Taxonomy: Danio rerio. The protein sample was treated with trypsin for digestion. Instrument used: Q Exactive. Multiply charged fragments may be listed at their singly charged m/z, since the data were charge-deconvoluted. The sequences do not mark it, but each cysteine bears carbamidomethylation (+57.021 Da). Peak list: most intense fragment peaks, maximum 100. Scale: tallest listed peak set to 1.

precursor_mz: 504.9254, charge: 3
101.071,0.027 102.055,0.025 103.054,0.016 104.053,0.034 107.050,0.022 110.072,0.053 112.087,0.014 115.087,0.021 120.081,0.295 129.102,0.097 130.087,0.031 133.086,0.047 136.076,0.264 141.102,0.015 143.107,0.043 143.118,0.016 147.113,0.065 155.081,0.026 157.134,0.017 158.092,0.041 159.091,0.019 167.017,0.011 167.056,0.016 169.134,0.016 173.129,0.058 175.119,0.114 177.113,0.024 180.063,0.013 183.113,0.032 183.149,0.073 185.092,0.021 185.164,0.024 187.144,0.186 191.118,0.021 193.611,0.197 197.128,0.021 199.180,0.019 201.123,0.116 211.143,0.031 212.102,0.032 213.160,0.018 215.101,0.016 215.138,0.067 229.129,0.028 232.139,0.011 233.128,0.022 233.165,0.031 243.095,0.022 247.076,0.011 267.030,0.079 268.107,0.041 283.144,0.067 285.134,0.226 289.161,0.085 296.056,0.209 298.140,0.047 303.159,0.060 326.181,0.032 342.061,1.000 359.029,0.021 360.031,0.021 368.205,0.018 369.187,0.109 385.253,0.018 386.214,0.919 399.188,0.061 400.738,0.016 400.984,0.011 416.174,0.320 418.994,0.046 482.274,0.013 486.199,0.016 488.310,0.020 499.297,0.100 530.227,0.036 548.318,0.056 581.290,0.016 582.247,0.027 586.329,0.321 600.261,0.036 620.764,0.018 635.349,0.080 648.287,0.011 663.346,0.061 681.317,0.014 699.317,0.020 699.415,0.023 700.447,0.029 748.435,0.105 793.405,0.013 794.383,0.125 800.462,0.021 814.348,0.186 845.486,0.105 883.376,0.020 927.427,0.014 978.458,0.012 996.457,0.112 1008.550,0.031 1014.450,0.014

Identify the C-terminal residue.
Arginine (R)

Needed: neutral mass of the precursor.
The expression (m/z − 1.00728) × 3 evaluates to 1511.754 Da.

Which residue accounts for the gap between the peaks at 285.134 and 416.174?
Gap of 131.040 observed, consistent with residue mass 131.040 for methionine (M).

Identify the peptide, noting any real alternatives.
1. FHMPSVDISLPGGR - very strong, 99%

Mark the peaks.
y1 (175.12), y2 (232.14), y3 (289.16), y4 (386.21), y4++ (193.61), y5 (499.30), y6 (586.33), y7 (699.42), b2 (285.13), b3 (416.17), b5 (600.26), b7 (814.35), y1-NH3 (158.09), y4-H2O (368.21), y4-NH3 (369.19), y5-NH3 (482.27), b5-H2O (582.25), b6-H2O (681.32), b9-H2O (996.46), internal PG (155.08), internal IS-CO (173.13), internal IS-H2O (183.11), internal LP-CO (183.15), internal PS (185.09), internal IS (201.12), internal LP (211.14), internal PGG (212.10), internal VD (215.10), internal PSVD (399.19), immonium M (104.05), immonium H (110.07), immonium R-NH3 (112.09), immonium F (120.08)

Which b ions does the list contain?
b2, b3, b5 and b7.

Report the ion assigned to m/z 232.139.
What appears at m/z 232.139 is y2, namely the last 2 residues (GR), charge 1+.